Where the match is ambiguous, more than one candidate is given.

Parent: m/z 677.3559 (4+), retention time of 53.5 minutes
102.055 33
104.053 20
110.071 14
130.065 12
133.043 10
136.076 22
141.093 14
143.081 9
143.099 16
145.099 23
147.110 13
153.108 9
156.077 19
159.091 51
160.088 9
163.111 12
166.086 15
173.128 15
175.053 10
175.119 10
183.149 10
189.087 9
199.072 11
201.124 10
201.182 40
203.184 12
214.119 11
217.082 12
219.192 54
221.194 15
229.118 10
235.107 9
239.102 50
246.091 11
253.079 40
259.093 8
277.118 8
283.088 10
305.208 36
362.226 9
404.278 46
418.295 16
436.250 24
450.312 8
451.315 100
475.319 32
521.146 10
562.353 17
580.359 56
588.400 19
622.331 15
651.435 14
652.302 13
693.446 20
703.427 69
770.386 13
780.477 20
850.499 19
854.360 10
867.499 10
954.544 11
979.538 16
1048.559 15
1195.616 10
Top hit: [iTRAQ8plex]-VALDFESEMNVAAASSSLEK[iTRAQ8plex] (confidence 99%)
Elemental formula: C103[13C]14H192N28[15N]2O40S
Error: -3.6 ppm
Explained intensity: 41%
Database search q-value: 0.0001
Residues the ladder does not order: S7-E8, M9-A14
Labelled peaks: 102.055: immonium E, 104.053: immonium M, 214.119: AAA internal, 404.278: b(1), 451.315: y(1), 475.319: b(2), 562.353: y(2)-18, 580.359: y(2), 588.400: b(3), 693.446: y(3), 703.427: b(4), 780.477: y(4), 850.499: b(5), 867.499: y(5), 954.544: y(6), 979.538: b(6), 1048.559: b(7)-18, 1195.616: b(8)

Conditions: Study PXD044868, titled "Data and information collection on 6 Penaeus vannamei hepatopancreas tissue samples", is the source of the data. Species sampled: Penaeus vannamei. Recorded for this sample: material: hepatopancreas; treatment: white spot syndrome virus infection; time: 12 h post infection. The enzyme used for digestion was trypsin. Acquired on Q Exactive HF.